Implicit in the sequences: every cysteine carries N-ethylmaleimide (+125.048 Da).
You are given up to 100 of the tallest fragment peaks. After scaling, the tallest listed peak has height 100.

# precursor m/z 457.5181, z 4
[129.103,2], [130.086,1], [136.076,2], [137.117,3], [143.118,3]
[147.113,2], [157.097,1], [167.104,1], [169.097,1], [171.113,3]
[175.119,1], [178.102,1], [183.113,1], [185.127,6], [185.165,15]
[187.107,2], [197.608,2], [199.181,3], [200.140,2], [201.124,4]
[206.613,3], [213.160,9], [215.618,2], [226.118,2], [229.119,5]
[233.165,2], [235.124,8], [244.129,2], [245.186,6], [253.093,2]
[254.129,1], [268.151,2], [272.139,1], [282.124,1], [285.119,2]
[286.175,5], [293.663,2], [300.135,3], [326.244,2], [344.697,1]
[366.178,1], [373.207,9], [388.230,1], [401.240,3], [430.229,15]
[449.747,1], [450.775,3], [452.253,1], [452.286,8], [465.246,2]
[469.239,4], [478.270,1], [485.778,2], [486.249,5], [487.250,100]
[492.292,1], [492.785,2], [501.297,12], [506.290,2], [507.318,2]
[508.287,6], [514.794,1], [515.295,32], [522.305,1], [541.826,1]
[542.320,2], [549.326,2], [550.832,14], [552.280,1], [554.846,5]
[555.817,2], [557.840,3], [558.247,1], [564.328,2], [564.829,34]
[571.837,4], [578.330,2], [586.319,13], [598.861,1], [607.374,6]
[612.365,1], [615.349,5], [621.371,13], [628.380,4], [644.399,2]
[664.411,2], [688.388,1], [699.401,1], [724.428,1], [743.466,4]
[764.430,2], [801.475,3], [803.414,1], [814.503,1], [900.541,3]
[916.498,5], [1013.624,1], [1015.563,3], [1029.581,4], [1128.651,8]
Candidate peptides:
#1 LDK(+8.01)SVIHDIVLVGGSTR(+10.01) | firm
Modifications: a heavy SILAC label on K3 and a heavy SILAC label on R17; Elemental formula: C67[13C]12H137N17[15N]6O25; Calculated mass: 1826.0381 Da; Precursor error: +2.9 ppm; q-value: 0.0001; From protein: Heat shock 70 kDa protein cognate 4 (Hsc70-4, P11147); Order not shown by the fragments: L1-D2, K3-I6
Peak identities: 185.127 is y1+, 286.175 is y2+, 373.207 is y3+, 187.107 is y3++, 430.229 is y4+, 215.618 is y4++, 487.250 is y5+, 244.129 is y5++, 586.319 is y6+, 293.663 is y6++, 699.401 is y7+, 229.119 is b2+, 664.411 is b6+, 801.475 is b7+, 401.240 is b7++, 916.498 is b8+, 1029.581 is b9+, 515.295 is b9++, 1128.651 is b10+, 564.829 is b10++, 621.371 is b11++, 178.102 is y3-H2O++, 206.613 is y4-H2O++, 469.239 is y5-H2O+, 235.124 is y5-H2O++, 449.747 is b8-H2O++, 506.290 is b9-H2O++, 612.365 is b11-H2O++, 201.124 is a2+, 129.103 is internal VG-CO, 157.097 is internal VG, 185.165 is internal VI-CO, 213.160 is internal VI, 253.093 is internal HD, 326.244 is internal IVL, 366.178 is internal IHD, 465.246 is internal VIHD

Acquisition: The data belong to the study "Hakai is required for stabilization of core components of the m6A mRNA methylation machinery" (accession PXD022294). Sample organism: Drosophila melanogaster. The study asks how the E3 ubiquitin ligase Hakai contributes to the m6A mRNA methyltransferase complex in Drosophila S2R+ cells. Proteome analyses compared Hakai-depleted cells with lacZ dsRNA control cells using SILAC forward and reverse label swaps, and label-free proteomes were acquired for control knockdowns. Experimental condition: strain: S2R+; material: cells; silac mix: Hakai knockdown (heavy) vs lacZ control knockdown (light), forward. Digestion was done with trypsin. The measurements used Q Exactive Plus as the mass spectrometer and HCD for fragmentation.